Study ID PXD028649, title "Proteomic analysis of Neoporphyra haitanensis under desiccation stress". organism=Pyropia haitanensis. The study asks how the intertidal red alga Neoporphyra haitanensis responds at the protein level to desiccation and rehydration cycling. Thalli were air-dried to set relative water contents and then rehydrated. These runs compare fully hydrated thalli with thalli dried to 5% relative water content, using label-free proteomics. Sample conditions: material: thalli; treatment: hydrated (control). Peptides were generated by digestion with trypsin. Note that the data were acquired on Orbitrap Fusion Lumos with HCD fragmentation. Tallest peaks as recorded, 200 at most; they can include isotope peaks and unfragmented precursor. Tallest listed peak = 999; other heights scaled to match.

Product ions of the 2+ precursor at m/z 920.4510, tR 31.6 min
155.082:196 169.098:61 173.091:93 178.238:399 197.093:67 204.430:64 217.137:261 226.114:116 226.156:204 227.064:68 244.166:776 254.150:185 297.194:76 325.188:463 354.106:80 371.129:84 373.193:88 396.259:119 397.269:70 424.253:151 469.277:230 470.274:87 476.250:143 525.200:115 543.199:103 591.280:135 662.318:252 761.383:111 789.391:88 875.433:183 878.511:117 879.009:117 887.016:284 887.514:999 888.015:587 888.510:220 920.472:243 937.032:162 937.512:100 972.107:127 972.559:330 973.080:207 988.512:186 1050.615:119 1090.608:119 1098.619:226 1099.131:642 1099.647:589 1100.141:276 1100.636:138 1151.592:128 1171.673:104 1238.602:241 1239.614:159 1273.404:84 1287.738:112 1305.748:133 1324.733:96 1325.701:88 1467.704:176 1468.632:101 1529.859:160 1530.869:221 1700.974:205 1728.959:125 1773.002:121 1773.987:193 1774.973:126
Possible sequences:
1. MIQTQSYLNVADNSGAK (0.99)
Modified residues: none | Monoisotopic mass: 1838.8833 Da | Matched intensity: 16% | Backbone bonds with an ion: 9 of 16 | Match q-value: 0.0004 | From protein: Large ribosomal subunit protein uL14c (rpl14, M9PRS7) | Protein positions: 1-17 | Order taken from the database: M1-Q3, T4-Q5, N13-K17
Fragment ions: 217.137 -> a2; 373.193 -> b3; 476.250 -> y5; 591.280 -> y6; 662.318 -> y7; 761.383 -> y8; 789.391 -> y15-H2O++; 875.433 -> y9; 988.512 -> y10; 1151.592 -> y11; 1238.602 -> y12; 1239.614 -> y12 M+1; 1467.704 -> y14